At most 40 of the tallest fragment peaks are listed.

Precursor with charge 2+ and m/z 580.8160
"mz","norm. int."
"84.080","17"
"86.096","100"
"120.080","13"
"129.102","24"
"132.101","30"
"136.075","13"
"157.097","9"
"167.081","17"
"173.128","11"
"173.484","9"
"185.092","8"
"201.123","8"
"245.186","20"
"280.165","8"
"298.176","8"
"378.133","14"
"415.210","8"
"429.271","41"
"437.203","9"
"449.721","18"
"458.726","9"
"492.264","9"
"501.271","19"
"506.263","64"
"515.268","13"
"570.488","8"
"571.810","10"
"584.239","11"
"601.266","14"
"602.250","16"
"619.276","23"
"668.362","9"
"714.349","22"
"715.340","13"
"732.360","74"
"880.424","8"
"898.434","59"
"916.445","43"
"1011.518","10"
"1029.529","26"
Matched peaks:
y1 +L	132.101
y2 +I	245.186
y4 +PS	429.271
b5	619.276
b6 +L	732.360
b8 +PS	916.445
b9 +I	1029.529
b5-H2O	601.266
b5-NH3	602.250
b6-CH4SO	668.362
b6-H2O	714.349
b6-NH3	715.340
b8-H2O	898.434
b9-H2O	1011.518
precursor-H2O++	571.810
internal-PS-CO	157.097
internal-PS-H2O	167.081
internal-SI-CO	173.128
internal-PS	185.092
internal-SI	201.123
internal-LPS-H2O	280.165
internal-LPS	298.176
internal-TEM[Oxidation]	378.133
Imm-L/I	86.096
Match: QLTEM[Oxidation]LPSIL
Conf.: 90%
Modifications: oxidation on M5 | Molecular formula: C51H89N11O17S | Calculated mass: 1159.6159 Da | Mass error: +1.4 ppm | Matched intensity: 70% | Bonds covered: 4 of 9 | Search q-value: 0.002

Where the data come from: Sample from Homo sapiens. Sample conditions: run type: fraction series; strain: SK-N-MC expressing HLA-A*02:01; material: cells; health: Ewing sarcoma; treatment: interferon gamma; dose: 100 IU/mL; time: 24 h; extract: HLA class I peptides (bb7.2 immunoprecipitation); fraction: 6. No protease digestion was performed before the peptides were measured. MS/MS on Orbitrap Fusion, fragmentation by HCD.